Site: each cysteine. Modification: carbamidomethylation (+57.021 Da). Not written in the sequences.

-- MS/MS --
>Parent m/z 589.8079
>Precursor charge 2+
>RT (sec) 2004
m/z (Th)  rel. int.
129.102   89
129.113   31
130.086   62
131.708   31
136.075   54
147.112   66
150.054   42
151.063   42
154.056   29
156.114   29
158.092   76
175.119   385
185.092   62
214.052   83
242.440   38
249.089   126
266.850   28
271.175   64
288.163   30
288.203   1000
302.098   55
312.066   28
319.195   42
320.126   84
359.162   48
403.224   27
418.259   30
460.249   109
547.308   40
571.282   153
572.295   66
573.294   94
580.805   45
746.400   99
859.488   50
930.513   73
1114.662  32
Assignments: 147.11: y1 +K; 319.20: y3 +AT; 418.26: y4 +V; 547.31: y5 +E; 746.40: y7 +AQ; 859.49: y8 +L; 930.51: y9 +A; 249.09: b2 +TM(ox); 320.13: b3 +A; 129.10: y1-18; 130.09: y1-17; 185.09: b2-64; 580.81: precursor-18(2+)
Putative peptide: TM(ox)ALAQEVATK
Confidence: 99%
Not ruled out: none
Modified residues: oxidation on M2; Formula: C49H87N13O18S; Precursor mass error: -0.0 ppm; Backbone bonds with an ion: 7 of 10; From protein: Acetoacetyl-CoA reductase (phaB, Q1LNN5); Residues: 164-174; Observed mass: 1177.601 Da; Termini: one end was not made by the enzyme; Residues the ladder does not order: T1-M2, A5-Q6, A9-T10

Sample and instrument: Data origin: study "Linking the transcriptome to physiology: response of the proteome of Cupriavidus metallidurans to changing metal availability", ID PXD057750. The sample originates from Cupriavidus metallidurans CH34. The sample: medium: Tris-buffered mineral salt medium with sodium gluconate. Proteolytic enzyme: trypsin. Instrument: Orbitrap Exploris 480, HCD.